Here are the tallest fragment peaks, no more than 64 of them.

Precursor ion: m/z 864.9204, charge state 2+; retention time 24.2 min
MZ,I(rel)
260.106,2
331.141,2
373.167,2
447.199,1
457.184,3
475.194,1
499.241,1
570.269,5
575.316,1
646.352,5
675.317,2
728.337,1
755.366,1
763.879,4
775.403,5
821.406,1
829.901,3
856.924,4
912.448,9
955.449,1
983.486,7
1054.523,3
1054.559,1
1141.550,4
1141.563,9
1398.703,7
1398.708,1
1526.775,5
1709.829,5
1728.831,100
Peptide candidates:
1) AMQGSISAAHEAGLTER: very high
Monoisotopic mass: 1727.8261 Da; Mass error: +0.1 ppm; Explained intensity: 88%; Cleavages seen: 10 of 16; Protein: Methyl-accepting chemotaxis protein (CCNA_02364, A0A0H3CBW6); Protein's organism: Caulobacter vibrioides; Order not shown by the fragments: A1-M2, G4-S5, G13-R17
Annotation:
575.316 → y5+
646.352 → y6+
775.403 → y7+
912.448 → y8+
983.486 → y9+
1054.523 → y10+
1141.563 → y11+
1398.703 → y14+
1526.775 → y15+
763.879 → y15++
331.141 → b3+
475.194 → b5+
675.317 → b7+
755.366 → y15-NH3++
457.184 → b5-H2O+
570.269 → b6-H2O+
728.337 → b8-H2O+
447.199 → a5+
1728.831 → p+

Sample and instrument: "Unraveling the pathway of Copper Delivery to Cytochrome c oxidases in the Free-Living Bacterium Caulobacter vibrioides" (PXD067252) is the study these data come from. The sample derives from Caulobacter vibrioides NA1000. Experimental condition: strain: NA1000; material: whole cells. The enzyme used for digestion was trypsin. MS instrument: timsTOF Pro.